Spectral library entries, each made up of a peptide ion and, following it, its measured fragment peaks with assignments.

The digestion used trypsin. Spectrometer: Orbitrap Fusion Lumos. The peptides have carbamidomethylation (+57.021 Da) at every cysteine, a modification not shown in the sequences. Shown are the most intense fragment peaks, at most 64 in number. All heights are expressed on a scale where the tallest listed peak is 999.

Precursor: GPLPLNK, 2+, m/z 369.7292
{197.944, 999}
{127.086, 542} <a2+>
{155.081, 480} <b2+>
{471.291, 435} <y4+>
{261.155, 334} <y2+>
{189.955, 230}
{215.955, 230}
{187.960, 216}
{221.128, 193}
{169.949, 188}
{183.149, 181}
{291.930, 166}
{212.933, 159}
{129.102, 157} <y1-H2O+>
{211.144, 138}
{325.186, 112} <int(PLN)>
{195.948, 104}
{147.113, 101} <y1+>
{374.239, 86} <y3+>
{120.081, 79}
{226.118, 72}
{584.377, 70} <y5+>
{244.128, 70} <y2-NH3+>
{248.160, 68}
{276.134, 58}
{130.086, 47} <y1-NH3+>
{151.959, 47}
{343.197, 45}
{157.097, 42}
{454.270, 39} <y4-NH3+>
{243.145, 38} <y2-H2O+>
{326.168, 38}
{133.948, 34}
{636.372, 33}
{209.092, 30}
{101.071, 29}
{361.242, 26}
{240.171, 23} <a3+>
{268.166, 20} <b3+>
{271.138, 20}
{203.118, 20}
{453.283, 19} <y4-H2O+>
{230.150, 19}
{309.942, 19}
{214.118, 18}
{214.154, 18}
{384.224, 18}
{171.945, 18}
{197.129, 18}
{489.303, 17}
{230.967, 17}
{224.139, 17}
{177.102, 17}
{178.212, 17}
{196.144, 17}
{176.107, 16}
{213.959, 16}
{230.944, 14}
{436.258, 13}
{165.102, 13}
{215.979, 13}
{175.120, 13}
{185.164, 13}
{228.135, 12}
Confidence: 95%

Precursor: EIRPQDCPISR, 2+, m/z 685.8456
{1370.681, 999} <precursor+>
{1241.639, 179} <y10+>
{972.453, 145} <y8+>
{632.316, 140} <y5+>
{1352.668, 137}
{739.371, 125} <b6+>
{899.399, 37} <b7+>
{399.234, 35} <b3+>
{175.119, 33} <y1+>
{1111.525, 25} <y9-NH3+>
{215.139, 22} <a2+>
{472.286, 16} <y4+>
{1196.569, 16} <b10+>
{1110.525, 15}
{197.128, 15}
{677.828, 14}
{721.363, 13} <b6-H2O+>
{245.124, 12} <y2-NH3+>
{1128.556, 10} <y9+>
{1081.527, 10}
{747.343, 10} <y6+>
Confidence: 99%